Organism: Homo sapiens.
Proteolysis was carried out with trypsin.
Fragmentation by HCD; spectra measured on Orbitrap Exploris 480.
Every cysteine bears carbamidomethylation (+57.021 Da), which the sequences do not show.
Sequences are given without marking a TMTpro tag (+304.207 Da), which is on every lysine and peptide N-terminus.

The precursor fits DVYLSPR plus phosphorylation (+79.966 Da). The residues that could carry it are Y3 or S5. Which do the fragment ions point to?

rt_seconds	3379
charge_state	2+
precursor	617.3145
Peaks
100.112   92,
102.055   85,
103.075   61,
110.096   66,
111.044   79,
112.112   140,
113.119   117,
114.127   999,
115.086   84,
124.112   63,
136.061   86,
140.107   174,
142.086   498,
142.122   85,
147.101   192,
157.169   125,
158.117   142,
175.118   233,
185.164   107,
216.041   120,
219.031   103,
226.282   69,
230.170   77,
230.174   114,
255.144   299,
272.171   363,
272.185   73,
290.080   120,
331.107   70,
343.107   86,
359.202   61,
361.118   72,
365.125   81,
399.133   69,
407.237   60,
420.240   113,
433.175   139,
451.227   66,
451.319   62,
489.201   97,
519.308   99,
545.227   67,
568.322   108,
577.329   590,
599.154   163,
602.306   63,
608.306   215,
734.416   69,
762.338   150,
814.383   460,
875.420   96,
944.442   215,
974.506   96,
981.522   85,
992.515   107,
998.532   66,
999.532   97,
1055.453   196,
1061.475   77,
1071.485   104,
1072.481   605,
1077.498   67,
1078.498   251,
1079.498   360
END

Y3 carries the modification: DVY(+79.97)LSPR. Putting the modification on Y3 matches y3 at 359.202, b3 at 762.338 and b4 at 875.420; putting it on S5 does not.

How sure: 0.99
Assigned peaks:
- y1, 175.118
- imm. Y(ph), 216.041
- y2-NH3, 255.144
- y2, 272.171
- y3, 359.202
- b1, 420.240
- b2, 519.308
- prec-H3PO4++, 568.322
- prec-H2O++, 608.306
- b3, 762.338
- y6, 814.383
- b4, 875.420
- b5-H2O, 944.442